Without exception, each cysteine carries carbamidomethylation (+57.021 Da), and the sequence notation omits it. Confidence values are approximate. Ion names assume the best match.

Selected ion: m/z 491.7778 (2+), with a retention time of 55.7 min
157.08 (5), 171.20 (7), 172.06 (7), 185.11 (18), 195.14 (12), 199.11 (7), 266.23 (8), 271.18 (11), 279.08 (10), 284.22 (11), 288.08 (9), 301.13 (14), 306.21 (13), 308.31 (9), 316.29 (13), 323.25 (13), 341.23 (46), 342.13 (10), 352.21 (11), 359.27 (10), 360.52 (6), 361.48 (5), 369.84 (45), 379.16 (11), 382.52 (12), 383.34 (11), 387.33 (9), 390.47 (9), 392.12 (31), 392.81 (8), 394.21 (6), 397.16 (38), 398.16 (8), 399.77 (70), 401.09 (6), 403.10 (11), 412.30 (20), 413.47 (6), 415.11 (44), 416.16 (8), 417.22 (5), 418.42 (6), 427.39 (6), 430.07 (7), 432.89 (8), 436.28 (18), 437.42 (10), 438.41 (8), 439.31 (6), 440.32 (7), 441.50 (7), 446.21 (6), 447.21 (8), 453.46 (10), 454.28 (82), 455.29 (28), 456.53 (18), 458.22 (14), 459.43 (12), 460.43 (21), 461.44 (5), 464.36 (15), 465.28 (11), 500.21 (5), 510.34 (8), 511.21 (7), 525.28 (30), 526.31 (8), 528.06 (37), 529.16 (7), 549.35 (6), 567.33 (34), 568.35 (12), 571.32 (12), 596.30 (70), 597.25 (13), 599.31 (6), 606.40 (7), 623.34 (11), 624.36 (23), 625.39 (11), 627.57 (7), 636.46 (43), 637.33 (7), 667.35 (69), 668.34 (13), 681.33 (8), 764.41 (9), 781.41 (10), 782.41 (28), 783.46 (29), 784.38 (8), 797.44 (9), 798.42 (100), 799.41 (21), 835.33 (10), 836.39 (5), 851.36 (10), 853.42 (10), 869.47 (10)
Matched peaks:
  284.22 y2
  412.30 y3
  525.28 y4
  596.30 y5
  667.35 y6
  798.42 y7
  399.77 y7 2+
  869.47 y8
  185.11 b2
  316.29 b3
  458.22 b5
  571.32 b6
  266.23 y2-H2O
  394.21 y3-H2O
  781.41 y7-NH3
  681.33 b7-H2O
  157.08 a2
  288.08 a3
  413.47 y3 M+1
  526.31 y4 M+1
  597.25 y5 M+1
  668.34 y6 M+1
  799.41 y7 M+1
Sequences that fit:
1) LAMAALQEK(+8)	almost certain
Modifications: a heavy SILAC label on K9; Precursor mass error: +0.2 ppm; Cleavages seen: 7 of 8; From protein: TRIO and F-actin-binding protein (TRIOBP, Q9H2D6); Position in protein: 2348-2356; Taxon: Homo sapiens; Residues whose order the peaks leave open: E8-K9

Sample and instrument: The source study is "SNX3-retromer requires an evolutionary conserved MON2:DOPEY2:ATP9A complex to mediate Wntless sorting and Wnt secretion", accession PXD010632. Source organism: Homo sapiens. Sample conditions: strain: RPE-1; material: cell lysate; extract: GFP nanotrap immunoprecipitation; silac channels: GFP (light), GFP-SNX3 (medium), GFP-SNX12 (heavy). Protein digestion was performed with trypsin. Fragmentation: CID; instrument: LTQ Orbitrap Velos. The fragment scans are low resolution (about ±0.5 m/z).